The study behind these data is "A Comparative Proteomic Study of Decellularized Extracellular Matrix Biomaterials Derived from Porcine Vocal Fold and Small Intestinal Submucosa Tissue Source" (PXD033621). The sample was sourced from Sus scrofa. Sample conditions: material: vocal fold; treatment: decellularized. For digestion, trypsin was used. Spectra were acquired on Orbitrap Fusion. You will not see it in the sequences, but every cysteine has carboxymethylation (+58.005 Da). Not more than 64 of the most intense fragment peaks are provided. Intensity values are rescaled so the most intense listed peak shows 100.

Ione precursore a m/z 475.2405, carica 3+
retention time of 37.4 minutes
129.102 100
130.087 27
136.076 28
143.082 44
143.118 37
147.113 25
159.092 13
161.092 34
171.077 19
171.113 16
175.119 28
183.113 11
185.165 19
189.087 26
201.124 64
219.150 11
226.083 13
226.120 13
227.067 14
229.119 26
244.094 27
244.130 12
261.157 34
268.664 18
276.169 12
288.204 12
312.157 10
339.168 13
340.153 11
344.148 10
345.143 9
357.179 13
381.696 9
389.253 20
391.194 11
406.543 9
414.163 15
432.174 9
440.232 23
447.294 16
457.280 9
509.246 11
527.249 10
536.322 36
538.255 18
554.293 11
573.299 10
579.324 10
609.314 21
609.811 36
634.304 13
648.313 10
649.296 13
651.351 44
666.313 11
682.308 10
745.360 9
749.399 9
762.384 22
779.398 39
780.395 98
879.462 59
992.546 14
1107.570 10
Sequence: STQDIVEDFKNK, 0.99
Modifications: none; Theoretical neutral mass: 1422.6991 Da; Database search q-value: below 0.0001; Precursor neutral mass: 1422.700 Da
Assigned peaks: 129.102 -> y1-H2O, 780.395 -> y6, 201.124 -> int. DI-CO, 879.462 -> y7, 651.351 -> y5, 536.322 -> y4, 609.811 -> y10-NH3++, 261.157 -> y2, 161.092 -> a2, 244.094 -> int. QD, 130.087 -> y1-NH3, 189.087 -> b2, 229.119 -> int. DI, 147.113 -> y1, 440.232 -> y7++, 762.384 -> y6-H2O, 609.314 -> y10-H2O++, 389.253 -> y3, 171.077 -> b2-H2O, 268.664 -> y4++, 414.163 -> b4-H2O, 992.546 -> y8, 357.179 -> int. QDI, 244.130 -> y2-NH3, 554.293 -> y9++, 344.148 -> int. VED, 527.249 -> b5-H2O, 1107.570 -> y9, 381.696 -> y6-H2O++, 432.174 -> b4, 345.143 -> int. TQD